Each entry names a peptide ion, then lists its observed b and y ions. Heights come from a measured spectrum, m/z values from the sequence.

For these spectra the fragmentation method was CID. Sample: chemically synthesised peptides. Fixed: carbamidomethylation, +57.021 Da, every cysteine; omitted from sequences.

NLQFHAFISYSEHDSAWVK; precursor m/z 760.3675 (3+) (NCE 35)
228.134  4 b2
246.181  3 y2
252.152  2 y4²⁺
320.664  1 b5²⁺
353.182  1 y6²⁺
356.182  28 b6²⁺
356.193  28 b3
421.711  20 y7²⁺
432.261  7 y3
486.233  10 y8²⁺
486.259  10 b8²⁺
503.261  16 b4
503.298  16 y4
529.749  11 y9²⁺
529.775  11 b9²⁺
590.330  22 y5
611.280  13 y10²⁺
611.306  13 b10²⁺
640.320  16 b5
654.796  30 y11²⁺
654.822  30 b11²⁺
705.357  32 y6
711.338  20 y12²⁺
711.357  20 b6
719.344  12 b12²⁺
784.873  19 y13²⁺
787.873  5 b13²⁺
842.416  19 y7
858.426  15 b7
888.902  100 b15²⁺
888.921  100 y15²⁺
924.421  22 b16²⁺
971.458  24 y8
971.510  24 b8
1058.490  23 y9
1058.542  23 b9
1066.995  22 b18²⁺
1083.026  20 y18²⁺
1221.553  8 y10
1221.605  8 b10
1308.585  15 y11
1308.637  15 b11
1421.670  6 y12
1437.680  3 b12
1568.738  3 y13
1639.775  1 y14

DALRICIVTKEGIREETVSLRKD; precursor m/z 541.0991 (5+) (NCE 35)
187.071  13 b2
209.624  1 y3²⁺
228.632  3 b4²⁺
262.140  3 y2
266.166  2 y4²⁺
273.496  1 y7³⁺
285.174  4 b5²⁺
300.155  4 b3
316.510  1 y8³⁺
359.216  9 y6²⁺
359.524  9 y9³⁺
390.894  2 b10³⁺
411.558  5 y10³⁺
418.241  10 y3
421.731  18 b7²⁺
433.908  2 b11³⁺
449.253  3 y11³⁺
456.257  27 b4
471.266  9 b8²⁺
474.261  7 y8²⁺
490.610  16 b13³⁺
521.789  7 b9²⁺
531.325  21 y4
538.783  1 y9²⁺
542.643  2 b14³⁺
569.341  19 b5
585.837  13 b10²⁺
616.833  16 y10²⁺
618.357  100 y5
628.672  14 b16³⁺
650.358  23 b11²⁺
673.375  9 y11²⁺
678.869  6 b12²⁺
695.377  15 b18³⁺
701.886  38 y12²⁺
711.716  32 y18³⁺
717.425  9 y6
724.388  6 b19³⁺
729.371  48 b6
735.411  5 b13²⁺
749.411  21 y19³⁺
766.407  67 y13²⁺
801.444  2 y20³⁺
813.461  2 b14²⁺
818.473  6 y7
830.455  25 y14²⁺
839.139  1 y21³⁺
842.455  54 b7
856.815  5 b22³⁺
862.818  1 y22³⁺
877.983  1 b15²⁺
880.979  32 y15²⁺
930.513  6 y16²⁺
941.524  14 b8
942.504  10 b16²⁺
947.516  2 y8
987.055  1 y17²⁺
993.028  2 b17²⁺
1042.562  7 b18²⁺
1042.571  7 b9
1067.070  1 y18²⁺
1076.558  1 y9
1123.612  1 y19²⁺
1170.666  1 b10
1293.723  1 y22²⁺
1345.743  1 y11
1356.730  1 b12

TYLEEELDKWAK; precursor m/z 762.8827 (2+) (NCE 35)
218.150  2 y2
265.118  21 b2
378.202  9 b3
380.721  1 y6²⁺
404.229  30 y3
445.243  1 y7²⁺
507.245  9 b4
509.764  5 y8²⁺
532.324  69 y4
561.272  1 b9²⁺
574.285  10 y9²⁺
630.827  100 y10²⁺
636.288  7 b5
647.351  27 y5
654.311  5 b10²⁺
689.830  4 b11²⁺
712.359  20 y11²⁺
765.330  2 b6
878.414  11 b7
889.478  35 y7
993.441  35 b8
1018.520  63 y8
1121.536  9 b9
1147.563  53 y9
1260.647  36 y10
1307.615  17 b10
1378.652  24 b11
1423.710  1 y11

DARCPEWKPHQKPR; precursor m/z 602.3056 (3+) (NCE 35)
175.119  1 y1
187.071  1 b2
200.637  1 y3²⁺
252.105  1 b4²⁺
264.666  1 y4²⁺
272.172  5 y2
333.196  11 y5²⁺
343.172  3 b3
365.153  1 b6²⁺
381.722  51 y6²⁺
400.267  8 y3
445.770  4 y7²⁺
458.193  3 b7²⁺
503.203  5 b4
522.240  2 b8²⁺
528.325  24 y4
538.809  46 y8²⁺
570.766  13 b9²⁺
600.256  1 b5
639.296  8 b10²⁺
651.857  7 y10²⁺
665.384  12 y5
703.325  2 b11²⁺
729.298  51 b6
731.872  7 y11²⁺
762.437  100 y6
767.373  7 b12²⁺
809.923  1 y12²⁺
815.899  2 b13²⁺
890.532  3 y7
915.378  38 b7
1043.473  29 b8
1076.611  1 y8
1140.526  1 b9
1205.654  1 y9
1277.584  1 b10

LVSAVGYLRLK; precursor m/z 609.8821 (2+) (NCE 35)
213.160  12 b2
260.197  4 y2
300.192  8 b3
371.229  22 b4
375.237  5 y6²⁺
416.298  11 y3
424.771  12 y7²⁺
460.290  11 y8²⁺
470.297  15 b5
480.287  10 b9²⁺
503.806  97 y9²⁺
527.319  11 b6
529.382  20 y4
536.829  13 b10²⁺
553.340  41 y10²⁺
690.382  5 b7
692.445  17 y5
749.467  100 y6
803.466  6 b8
848.535  69 y7
919.572  11 y8
959.567  10 b9
1006.604  33 y9
1072.651  19 b10
1105.673  1 y10

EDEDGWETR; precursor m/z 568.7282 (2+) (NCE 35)
175.119  5 y1
245.077  5 b2
276.167  33 y2
324.659  1 y5²⁺
374.119  2 b3
382.172  1 y6²⁺
405.209  100 y3
446.693  3 y7²⁺
489.146  4 b4
546.168  3 b5
591.289  16 y4
648.310  28 y5
732.247  4 b6
763.337  18 y6
861.290  4 b7
892.380  7 y7
962.337  1 b8
1007.406  1 y8